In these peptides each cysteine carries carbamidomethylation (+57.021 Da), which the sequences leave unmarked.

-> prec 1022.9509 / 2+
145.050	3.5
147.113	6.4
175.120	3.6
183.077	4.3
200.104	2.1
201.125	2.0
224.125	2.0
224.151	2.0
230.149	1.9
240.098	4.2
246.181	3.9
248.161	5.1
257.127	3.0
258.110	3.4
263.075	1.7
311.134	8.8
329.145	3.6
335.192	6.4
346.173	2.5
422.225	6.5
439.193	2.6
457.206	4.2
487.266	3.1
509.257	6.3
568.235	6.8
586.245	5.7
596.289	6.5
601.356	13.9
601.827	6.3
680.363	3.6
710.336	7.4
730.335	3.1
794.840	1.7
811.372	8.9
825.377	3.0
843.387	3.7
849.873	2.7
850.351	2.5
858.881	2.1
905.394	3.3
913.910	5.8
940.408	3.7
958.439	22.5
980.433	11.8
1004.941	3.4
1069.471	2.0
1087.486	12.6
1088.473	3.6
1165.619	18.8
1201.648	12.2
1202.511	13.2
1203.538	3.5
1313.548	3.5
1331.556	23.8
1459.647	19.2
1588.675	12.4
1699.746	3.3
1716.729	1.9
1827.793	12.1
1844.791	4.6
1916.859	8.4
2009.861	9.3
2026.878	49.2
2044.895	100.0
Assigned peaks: 147.113: y1 +K, 248.161: y2 +T, 335.192: y3 +S, 422.225: y4 +S, 509.257: y5 +S, 596.289: y6 +S, 710.336: y7 +N, 811.372: y8 +T, 958.439: y9 +F, 1087.486: y10 +E, 1202.511: y11 +D, 1331.556: y12 +E, 1459.647: y13 +K, 730.335: y13²⁺, 1588.675: y14 +E, 794.840: y14²⁺, 1716.729: y15 +Q, 858.881: y15²⁺, 1844.791: y16 +Q, 329.145: b3 +EAQ, 457.206: b4 +Q, 586.245: b5 +E, 843.387: b7 +KE, 230.149: y2-H2O, 1069.471: y10-H2O, 1313.548: y12-H2O, 1699.746: y15-NH3, 849.873: y15-H2O²⁺, 1827.793: y16-NH3, 913.910: y16-H2O²⁺, 183.077: b2-H2O, 311.134: b3-H2O, 439.193: b4-H2O, 568.235: b5-H2O, 825.377: b7-H2O, 940.408: b8-H2O, 2044.895: precursor, 200.104: int(AQ), 240.098: int(QE-H2O), 258.110: int(QE)
Best hit: EAQQEKEDEFTNSSSSTK
Reliability: very strong, 99%
Modified residues: none | Elemental formula: C82H129N23O38 | Theoretical neutral mass: 2043.8869 Da | Cleavages seen: 16 of 17 | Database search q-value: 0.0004 | Protein: ADP-ribosylation factor GTPase-activating protein GLO3 (GLO3, P38682) | Species: Saccharomyces cerevisiae

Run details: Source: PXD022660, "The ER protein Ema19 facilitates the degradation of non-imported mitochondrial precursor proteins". Organisms in this study: Chlamydomonas reinhardtii and Saccharomyces cerevisiae. Conditions of this sample: material: cell lysate; medium: full medium with 2% glucose; extract: GFP-Trap co-immunoprecipitation, on-bead tryptic digest. The digesting enzyme was trypsin. The instrument in this experiment was Q Exactive HF. Note that fragments of known charge are reported as if singly charged.